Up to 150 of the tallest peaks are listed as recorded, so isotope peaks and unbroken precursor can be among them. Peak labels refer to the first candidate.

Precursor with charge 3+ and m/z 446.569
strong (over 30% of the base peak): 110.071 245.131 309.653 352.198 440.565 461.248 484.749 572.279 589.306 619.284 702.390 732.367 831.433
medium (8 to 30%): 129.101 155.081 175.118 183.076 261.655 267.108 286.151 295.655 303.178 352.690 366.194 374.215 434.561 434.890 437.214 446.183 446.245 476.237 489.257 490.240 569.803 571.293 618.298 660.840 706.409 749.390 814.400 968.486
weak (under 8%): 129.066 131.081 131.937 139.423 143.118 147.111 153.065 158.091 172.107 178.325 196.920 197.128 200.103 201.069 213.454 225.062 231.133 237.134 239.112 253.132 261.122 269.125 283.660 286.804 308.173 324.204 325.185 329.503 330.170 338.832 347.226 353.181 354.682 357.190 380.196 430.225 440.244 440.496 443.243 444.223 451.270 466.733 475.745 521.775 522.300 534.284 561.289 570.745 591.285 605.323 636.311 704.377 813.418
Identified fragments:
y1 +R	175.118
y2 +Q	303.178
y3 +A	374.215
y4 +S	461.248
y5 +Q	589.306
y6 +I	702.390
y7 +E	831.433
y8 +H	968.486
y8²⁺	484.749
y9²⁺ +V	534.284
y10²⁺ +A	569.803
y11²⁺ +A	605.323
b2 +QA	200.103
b6	636.311
b7 +I	749.390
y1-NH3	158.091
y2-NH3	286.151
y3-NH3	357.190
y4-NH3	444.223
y5-H2O	571.293
y5-NH3	572.279
y7-H2O	813.418
y7-NH3	814.400
y8-H2O²⁺	475.745
y8-NH3²⁺	476.237
y10-NH3²⁺	561.289
b2-NH3	183.076
b3-H2O	253.132
b4-H2O	352.198
b4-NH3	353.181
b5-H2O	489.257
b5-NH3	490.240
b5-H2O²⁺	245.131
b6-H2O	618.298
b6-NH3	619.284
b6-H2O²⁺	309.653
b7-NH3	732.367
b7-H2O²⁺	366.194
b8-H2O²⁺	430.225
a2	172.107
precursor-H2O³⁺	440.565
int VH	237.134
int HE-CO	239.112
int HE	267.108
int AVH	308.173
int HEI	380.196
int AVHE	437.214
Imm-H	110.071
Top hit: QAAVHEIQSAQR (99%)
Calculated mass: 1336.6848 Da; Matched intensity: 74%; Cleavages seen: 11 of 11; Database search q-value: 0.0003; Observed mass: 1336.685 Da

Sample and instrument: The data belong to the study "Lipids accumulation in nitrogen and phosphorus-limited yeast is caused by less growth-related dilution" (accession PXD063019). Species listed for the study: Yarrowia lipolytica and Rhodotorula toruloides. Recorded for this sample: strain: IFO0880; material: cells; method: label-free data-dependent acquisition, Orbitrap Fusion Lumos. Proteolytic enzyme: trypsin. The fragmentation method was HCD.